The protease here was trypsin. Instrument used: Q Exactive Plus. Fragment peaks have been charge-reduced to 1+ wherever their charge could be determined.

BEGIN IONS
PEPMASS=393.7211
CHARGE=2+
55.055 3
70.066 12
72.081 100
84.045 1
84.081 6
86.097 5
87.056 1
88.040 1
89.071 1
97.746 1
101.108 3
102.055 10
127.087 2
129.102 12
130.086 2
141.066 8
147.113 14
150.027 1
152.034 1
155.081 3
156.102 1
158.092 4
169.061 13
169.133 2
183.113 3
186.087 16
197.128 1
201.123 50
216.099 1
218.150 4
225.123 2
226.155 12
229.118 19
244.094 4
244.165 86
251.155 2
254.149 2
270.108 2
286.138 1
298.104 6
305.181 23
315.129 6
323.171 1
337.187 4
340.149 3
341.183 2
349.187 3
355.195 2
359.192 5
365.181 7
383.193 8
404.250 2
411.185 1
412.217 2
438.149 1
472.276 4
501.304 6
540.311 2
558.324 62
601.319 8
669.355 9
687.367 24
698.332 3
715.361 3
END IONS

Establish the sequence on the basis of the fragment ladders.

Precursor: m/z 393.7211; charge: 2+; neutral mass: 785.428 Da.

y series, C-terminal residue first, counted from water plus a proton (19.018):
y1 147.113: +128.095 = K
y2 218.150: +71.037 = A
y3 305.181: +87.031 = S
y4 404.250: +99.069 = V
y5 501.304: +97.054 = P
y6 558.324: +57.020 = G
y7 687.367: +129.043 = E
Delta (MH+ - last y): 99.07 = V

b series, N-terminal residue first, counted from a proton (1.007):
b2 229.118: +228.111 = possibly D + L/I, or E + V, or M + P
b3 286.138: +57.020 = G
b4 383.193: +97.055 = P

VEGPVSAK matches; calculated mass 785.428 Da.

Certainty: 99%
Peak identities: immonium V (72.081), y6 (558.324), a2 (201.123), y7 (687.367), y3 (305.181), b2 (229.118), y1 (147.113), immonium P (70.066), y1-18 (129.102), immonium E (102.055), y7-18 (669.355), b4 (383.193), b4-18 (365.181), y5 (501.304), immonium K-17 (84.081), y2 (218.150), int(GP) (155.081), immonium K (101.108), int(GPV) (254.149), y1-17 (130.086), int(PV-28) (169.133), y5(2+) (251.155), y6-18 (540.311), a4 (355.195), int(GPVS) (341.183), int(GP-28) (127.087), y4 (404.250), b3 (286.138), immonium E-18 (84.045), int(PV) (197.128)